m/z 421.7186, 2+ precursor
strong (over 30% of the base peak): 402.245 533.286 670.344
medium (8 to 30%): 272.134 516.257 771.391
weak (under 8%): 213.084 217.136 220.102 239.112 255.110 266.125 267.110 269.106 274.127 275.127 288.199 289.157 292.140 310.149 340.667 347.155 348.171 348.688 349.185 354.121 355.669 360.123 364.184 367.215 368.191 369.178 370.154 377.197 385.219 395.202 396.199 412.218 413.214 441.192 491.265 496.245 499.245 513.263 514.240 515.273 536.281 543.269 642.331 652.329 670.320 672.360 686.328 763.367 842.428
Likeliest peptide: ATHMLNR
Assignment confidence: confident
Formula: C34H59N13O10S | Precursor error: -0.2 ppm | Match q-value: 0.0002 | Source protein: AcrR-family transcriptional regulator (CCNA_03453, A0A0H3CD48) | Location: 193-199 | Organism: Caulobacter vibrioides | Order not fixed by the main ion series: L5-R7
Interpreted peaks: TH internal (239.112) | HM internal (269.106) | y2-NH3 (272.134) | b3-H2O (292.140) | b3 (310.149) | THM internal (370.154) | y6-H2O++ (377.197) | y3-NH3 (385.219) | y3 (402.245) | b4 (441.192) | y4-H2O (515.273) | y4-NH3 (516.257) | y4 (533.286) | y5 (670.344) | y6 (771.391) | parent (842.428)

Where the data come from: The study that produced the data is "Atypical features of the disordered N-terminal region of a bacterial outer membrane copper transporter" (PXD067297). Sample from Caulobacter vibrioides NA1000. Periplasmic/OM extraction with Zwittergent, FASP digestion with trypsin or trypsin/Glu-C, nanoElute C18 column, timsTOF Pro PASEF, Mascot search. The sample: strain: NA1000; medium: PYE. Digestion: trypsin. Spectra from timsTOF Pro.